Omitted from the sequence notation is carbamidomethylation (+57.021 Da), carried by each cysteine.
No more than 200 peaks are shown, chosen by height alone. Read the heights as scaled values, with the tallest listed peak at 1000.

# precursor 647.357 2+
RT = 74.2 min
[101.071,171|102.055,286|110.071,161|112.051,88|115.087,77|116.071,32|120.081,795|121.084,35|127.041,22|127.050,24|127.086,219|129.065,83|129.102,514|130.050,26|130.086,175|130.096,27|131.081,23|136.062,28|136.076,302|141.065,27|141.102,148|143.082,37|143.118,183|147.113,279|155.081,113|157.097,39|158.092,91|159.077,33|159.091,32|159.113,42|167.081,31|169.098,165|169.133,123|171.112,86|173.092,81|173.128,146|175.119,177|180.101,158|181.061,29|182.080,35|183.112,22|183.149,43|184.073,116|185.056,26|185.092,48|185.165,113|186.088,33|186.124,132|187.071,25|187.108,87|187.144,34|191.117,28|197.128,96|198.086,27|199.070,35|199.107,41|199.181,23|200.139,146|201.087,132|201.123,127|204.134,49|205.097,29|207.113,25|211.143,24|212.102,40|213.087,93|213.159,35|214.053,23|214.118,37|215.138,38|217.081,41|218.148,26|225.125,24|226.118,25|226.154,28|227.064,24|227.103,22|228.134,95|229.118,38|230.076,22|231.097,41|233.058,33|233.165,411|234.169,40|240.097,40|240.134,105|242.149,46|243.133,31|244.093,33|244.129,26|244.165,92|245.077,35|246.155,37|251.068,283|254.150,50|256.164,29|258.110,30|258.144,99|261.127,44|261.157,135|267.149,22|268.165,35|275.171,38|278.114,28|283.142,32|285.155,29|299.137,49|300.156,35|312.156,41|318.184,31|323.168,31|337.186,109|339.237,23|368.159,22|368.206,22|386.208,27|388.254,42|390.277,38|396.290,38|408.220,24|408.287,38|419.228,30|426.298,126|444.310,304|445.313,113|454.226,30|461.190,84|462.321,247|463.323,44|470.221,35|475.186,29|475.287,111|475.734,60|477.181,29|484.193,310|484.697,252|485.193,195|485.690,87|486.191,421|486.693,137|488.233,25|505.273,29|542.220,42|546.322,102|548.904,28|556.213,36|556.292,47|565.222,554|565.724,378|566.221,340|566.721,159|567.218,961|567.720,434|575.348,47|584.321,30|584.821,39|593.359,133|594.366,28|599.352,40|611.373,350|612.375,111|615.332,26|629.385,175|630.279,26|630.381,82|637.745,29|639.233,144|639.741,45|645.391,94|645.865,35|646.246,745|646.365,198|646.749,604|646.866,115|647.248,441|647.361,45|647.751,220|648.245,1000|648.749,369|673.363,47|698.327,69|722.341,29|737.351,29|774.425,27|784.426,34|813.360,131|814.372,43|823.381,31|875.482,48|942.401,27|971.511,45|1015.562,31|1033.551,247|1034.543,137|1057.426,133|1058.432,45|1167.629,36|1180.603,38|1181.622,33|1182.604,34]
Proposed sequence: IFGTTEVASLQK (99%)
Modified residues: none
Elemental formula: C58H96N14O19
Calculated mass: 1292.6976 Da
Bond coverage: 11 of 11
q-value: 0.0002
Taxon: Chlorella vulgaris
Peaks accounted for:
| m/z | ion |
|---|---|
| 120.081 | immonium F |
| 129.102 | y1-H2O |
| 233.165 | a2 |
| 102.055 | immonium E |
| 147.113 | y1 |
| 1033.551 | y10 |
| 130.086 | y1-NH3 |
| 101.071 | immonium Q |
| 261.157 | b2 |
| 475.287 | y4 |
| 546.322 | y5 |
| 258.144 | y2-NH3 |
| 645.391 | y6 |
| 875.482 | y8 |
| 388.254 | y3 |
| 234.169 | a2 isotope |
| 1180.603 | y11 |
| 275.171 | y2 |
| 121.084 | immonium F isotope |
| 318.184 | b3 |
| 419.228 | b4 |
| 774.425 | y7 |

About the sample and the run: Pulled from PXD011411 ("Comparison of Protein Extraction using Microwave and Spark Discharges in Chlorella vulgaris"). Sample: Chlorella vulgaris. Proteins were cut into peptides with trypsin. Acquisition: HCD on Q Exactive.